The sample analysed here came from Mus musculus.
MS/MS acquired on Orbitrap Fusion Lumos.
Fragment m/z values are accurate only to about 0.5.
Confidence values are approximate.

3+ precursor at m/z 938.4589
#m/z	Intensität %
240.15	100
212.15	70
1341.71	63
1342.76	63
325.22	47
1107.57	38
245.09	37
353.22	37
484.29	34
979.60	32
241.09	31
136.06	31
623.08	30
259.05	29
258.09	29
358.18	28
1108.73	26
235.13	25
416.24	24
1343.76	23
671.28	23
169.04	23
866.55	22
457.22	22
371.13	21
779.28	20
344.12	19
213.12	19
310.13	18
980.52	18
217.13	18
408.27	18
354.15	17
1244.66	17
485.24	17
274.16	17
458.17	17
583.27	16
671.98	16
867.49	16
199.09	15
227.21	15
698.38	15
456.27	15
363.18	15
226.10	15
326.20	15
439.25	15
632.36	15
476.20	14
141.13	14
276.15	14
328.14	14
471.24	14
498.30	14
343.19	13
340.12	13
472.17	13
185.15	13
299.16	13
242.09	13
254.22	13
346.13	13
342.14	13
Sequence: ASVIMVDELLS[+79.9663]AYPHQLSFSEAGLR
Estimated probability: 80%
Runners-up: AS[+79.9663]VIMVDELLSAYPHQLSFSEAGLR, 5%
The site of the modification is ambiguous.
Source protein: Sodium/potassium/calcium exchanger 3 (Slc24a3, Q99PD7)
Protein's organism: Mus musculus
Annotation under the best match: 416.24 (y4), 632.36 (y6 +SE), 866.55 (y8 +SF), 979.60 (y9 +L), 1107.57 (y10 +Q), 1244.66 (y11 +H), 623.08 (y11^2+), 1341.71 (y12 +P), 671.28 (y12^2+), 258.09 (b3 +ASV), 371.13 (b4 +I), 141.13 (b2-18), 240.15 (b3-18), 353.22 (b4-18), 484.29 (b5-18), 583.27 (b6-18), 698.38 (b7-18), 343.19 (a4), 136.06 (immonium Y), 867.49 (y8 13C), 980.52 (y9 13C), 1108.73 (y10 13C), 1342.76 (y12 13C)